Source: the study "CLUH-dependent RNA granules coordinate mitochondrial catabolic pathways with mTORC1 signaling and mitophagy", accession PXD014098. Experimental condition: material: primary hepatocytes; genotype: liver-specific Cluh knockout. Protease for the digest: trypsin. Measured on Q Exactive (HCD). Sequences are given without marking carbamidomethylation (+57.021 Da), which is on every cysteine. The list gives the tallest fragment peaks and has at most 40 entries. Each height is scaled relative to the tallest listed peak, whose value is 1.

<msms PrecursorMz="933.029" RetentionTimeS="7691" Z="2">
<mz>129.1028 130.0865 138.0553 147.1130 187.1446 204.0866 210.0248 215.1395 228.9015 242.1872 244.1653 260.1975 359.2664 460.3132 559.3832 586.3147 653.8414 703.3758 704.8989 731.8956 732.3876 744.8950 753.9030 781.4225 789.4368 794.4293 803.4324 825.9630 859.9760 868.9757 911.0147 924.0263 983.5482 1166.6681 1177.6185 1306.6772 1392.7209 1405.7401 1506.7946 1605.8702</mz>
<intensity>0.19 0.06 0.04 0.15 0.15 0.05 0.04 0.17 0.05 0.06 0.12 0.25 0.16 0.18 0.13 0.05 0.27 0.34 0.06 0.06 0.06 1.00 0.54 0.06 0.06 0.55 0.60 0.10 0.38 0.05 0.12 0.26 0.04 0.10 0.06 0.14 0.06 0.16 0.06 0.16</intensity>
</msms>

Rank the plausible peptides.
* TILEELGARGHEVTVLK (confident)

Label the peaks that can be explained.
mz,ion
744.8950,b14-H2O++
803.4324,b15++
794.4293,b15-H2O++
753.9030,b14++
859.9760,b16++
703.3758,b13++
653.8414,b12++
924.0263,parent-H2O++
260.1975,y2
129.1028,y1-H2O
460.3132,y4
215.1395,b2
1405.7401,b13
1605.8702,b15
359.2664,y3
187.1446,a2
147.1130,y1
1306.6772,b12
559.3832,y5
1166.6681,y11
825.9630,y15++
130.0865,y1-NH3
704.8989,y13++
1506.7946,b14
242.1872,y2-H2O
586.3147,b5
983.5482,b9

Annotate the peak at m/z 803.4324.
That peak, m/z 803.4324, is b15++: the first 15 residues (TILEELGARGHEVTV), charge 2+.